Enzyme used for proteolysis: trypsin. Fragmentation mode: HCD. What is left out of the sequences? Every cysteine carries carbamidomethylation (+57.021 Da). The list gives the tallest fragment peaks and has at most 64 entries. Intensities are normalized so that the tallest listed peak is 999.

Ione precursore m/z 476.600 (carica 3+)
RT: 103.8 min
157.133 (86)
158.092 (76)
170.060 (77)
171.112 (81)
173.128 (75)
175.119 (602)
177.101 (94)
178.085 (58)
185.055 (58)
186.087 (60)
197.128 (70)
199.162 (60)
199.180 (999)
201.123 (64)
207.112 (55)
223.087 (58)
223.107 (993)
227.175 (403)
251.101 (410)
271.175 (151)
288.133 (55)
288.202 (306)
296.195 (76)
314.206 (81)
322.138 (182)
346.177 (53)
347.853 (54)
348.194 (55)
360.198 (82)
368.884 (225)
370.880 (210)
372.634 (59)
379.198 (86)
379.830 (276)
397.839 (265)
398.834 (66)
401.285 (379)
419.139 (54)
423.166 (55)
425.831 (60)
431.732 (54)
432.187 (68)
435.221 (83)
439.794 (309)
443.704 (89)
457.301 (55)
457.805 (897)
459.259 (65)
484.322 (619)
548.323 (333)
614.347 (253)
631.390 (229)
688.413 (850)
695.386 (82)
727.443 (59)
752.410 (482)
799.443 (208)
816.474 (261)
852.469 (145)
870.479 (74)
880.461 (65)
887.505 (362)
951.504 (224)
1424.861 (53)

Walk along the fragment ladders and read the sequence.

Precursor neutral mass is 1426.778 Da (m/z 476.600, charge state 3+).

y series, C-terminal end first, starting from the mass of water plus a proton (19.018):
y1 175.119: +156.101 = R
y2 288.202: +113.083 = L/I
y3 401.285: +113.083 = L/I
y4 548.323: +147.038 = M(+15.99)
y5 695.386: +147.063 = F
y6 752.410: +57.024 = G
y8 951.504: +199.094 = possibly A + Q (order not shown)
From the final y ion to the full peptide (MH+): 476.28 = an unresolved gap

b series (read from the N-terminus; start 1.007, a proton):
b2 227.175: +226.168 = maybe L/I + L/I
b3 314.206: +87.031 = S
b? 880.461: +566.255 = an unresolved gap

b 314.206 plus y 951.504 differs from the neutral mass plus two protons by 163.08 = Y

Partial sequence: <gap 226.168>SY<gap 199.094>GFM[+15.9949]LLR. Any L could be I.

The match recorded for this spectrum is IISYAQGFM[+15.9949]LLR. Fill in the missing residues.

226.168: II, 226.168 by calculation
199.094: AQ, 199.096 by calculation
The peptide's calculated mass is 1426.764 Da.

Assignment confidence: 90%
Peak identities: 158.09 = y1-NH3, 175.12 = y1, 199.18 = a2, 227.18 = b2, 271.18 = y2-NH3, 288.20 = y2, 296.20 = b3-H2O, 314.21 = b3, 322.14 = int(SYA), 348.19 = y5++, 401.29 = y3, 435.22 = int(ISYA), 459.26 = b4-H2O, 484.32 = y4-CH4SO, 548.32 = y4, 631.39 = y5-CH4SO, 688.41 = y6-CH4SO, 695.39 = y5, 752.41 = y6, 816.47 = y7-CH4SO, 880.46 = b8, 887.51 = y8-CH4SO, 951.50 = y8